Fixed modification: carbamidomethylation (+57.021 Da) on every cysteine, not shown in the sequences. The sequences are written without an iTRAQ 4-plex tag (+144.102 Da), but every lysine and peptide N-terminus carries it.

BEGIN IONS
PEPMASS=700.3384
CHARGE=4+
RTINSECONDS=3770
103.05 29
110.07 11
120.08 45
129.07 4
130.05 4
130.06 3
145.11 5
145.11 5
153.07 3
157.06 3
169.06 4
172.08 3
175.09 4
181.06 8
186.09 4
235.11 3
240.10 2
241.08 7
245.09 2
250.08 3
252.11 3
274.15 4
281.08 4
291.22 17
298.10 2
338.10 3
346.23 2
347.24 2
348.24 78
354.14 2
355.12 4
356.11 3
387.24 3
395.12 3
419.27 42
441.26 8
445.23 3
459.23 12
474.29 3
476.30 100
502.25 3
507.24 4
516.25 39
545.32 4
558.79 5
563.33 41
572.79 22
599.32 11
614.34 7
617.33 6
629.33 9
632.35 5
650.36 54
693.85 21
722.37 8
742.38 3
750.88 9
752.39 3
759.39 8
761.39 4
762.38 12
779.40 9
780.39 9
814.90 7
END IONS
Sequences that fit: {"EIETYHNLLEGGQEDFESSGAGK": "99%"}
Formula: C115[13C]6H184N30[15N]2O44
Monoisotopic mass: 2797.3286 Da
Precursor error: -1.5 ppm
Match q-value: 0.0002
Protein match: Keratin, type I cytoskeletal 9 (KRT9, P35527)
Protein's organism: Homo sapiens
Marked peaks:
110.07: immonium H
120.08: immonium F
129.07: internal GA
186.09: internal GQ
252.11: internal HN
274.15: b1
291.22: y1
348.24: y2
387.24: b2
419.27: y3
459.23: b6(2+)
476.30: y4
507.24: b7-H2O(2+)
516.25: b7(2+)
545.32: y5-H2O
563.33: y5
572.79: b8(2+)
599.32: b4-H2O
617.33: b4
629.33: b9(2+)
632.35: y6-H2O
650.36: y6
693.85: b10(2+)
722.37: b11(2+)
750.88: b12(2+)
752.39: a5
761.39: y7-H2O
762.38: b5-H2O
779.40: y7
780.39: b5
814.90: b13(2+)

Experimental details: The sample is from Homo sapiens. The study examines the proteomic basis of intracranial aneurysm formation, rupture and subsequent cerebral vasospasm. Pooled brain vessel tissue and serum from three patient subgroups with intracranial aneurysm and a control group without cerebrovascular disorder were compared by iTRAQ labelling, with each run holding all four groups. The sample: material: brain vessel tissue; groups in itraq mix: control and three intracranial aneurysm subgroups (pooled). Proteolytic enzyme: trypsin. The measurements used LTQ Orbitrap as the mass spectrometer and HCD for fragmentation.